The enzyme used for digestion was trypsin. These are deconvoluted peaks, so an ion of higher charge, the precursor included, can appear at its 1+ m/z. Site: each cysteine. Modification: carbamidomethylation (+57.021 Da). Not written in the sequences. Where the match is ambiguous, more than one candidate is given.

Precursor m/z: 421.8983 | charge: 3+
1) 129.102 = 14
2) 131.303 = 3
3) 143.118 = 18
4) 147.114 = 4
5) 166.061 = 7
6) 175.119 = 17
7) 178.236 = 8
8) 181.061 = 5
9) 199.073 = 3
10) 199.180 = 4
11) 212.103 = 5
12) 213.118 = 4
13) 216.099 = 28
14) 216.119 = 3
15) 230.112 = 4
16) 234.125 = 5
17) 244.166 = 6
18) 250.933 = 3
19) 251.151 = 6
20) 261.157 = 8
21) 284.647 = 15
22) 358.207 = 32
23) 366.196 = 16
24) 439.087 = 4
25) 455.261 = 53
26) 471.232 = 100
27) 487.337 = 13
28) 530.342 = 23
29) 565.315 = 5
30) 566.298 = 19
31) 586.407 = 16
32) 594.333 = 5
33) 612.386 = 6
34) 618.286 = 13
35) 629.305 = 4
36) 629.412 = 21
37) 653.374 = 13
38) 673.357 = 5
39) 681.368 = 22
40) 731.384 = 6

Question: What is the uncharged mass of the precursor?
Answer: Neutral mass: 1262.673 Da; formula: (m/z − 1.00728) × 3.

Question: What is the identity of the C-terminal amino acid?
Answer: K = lysine.

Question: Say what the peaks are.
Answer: y_1+ +K 147.114, y_3+ +GG 261.157, y_4+ +P 358.207, y_5+ +P 455.261, b_4+ 471.232, b_5++ +P 284.647, b_6+ +L 681.368, y_1-H2O+ 129.102, y_6-NH3+ 566.298, a_6+ 653.374, internal PGG 212.103

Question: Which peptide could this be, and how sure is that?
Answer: ERGQPLQPPGGK (firm)

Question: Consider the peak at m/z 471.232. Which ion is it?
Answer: m/z 471.232 corresponds to b_4+, i.e. the first 4 residues (ERGQ), charge 1+.

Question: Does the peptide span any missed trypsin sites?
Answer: Yes, 1: after R2.

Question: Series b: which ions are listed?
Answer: b4, b5 and b6.

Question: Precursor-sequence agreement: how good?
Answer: A theoretical m/z of 421.8983 puts the error at 0.0 ppm.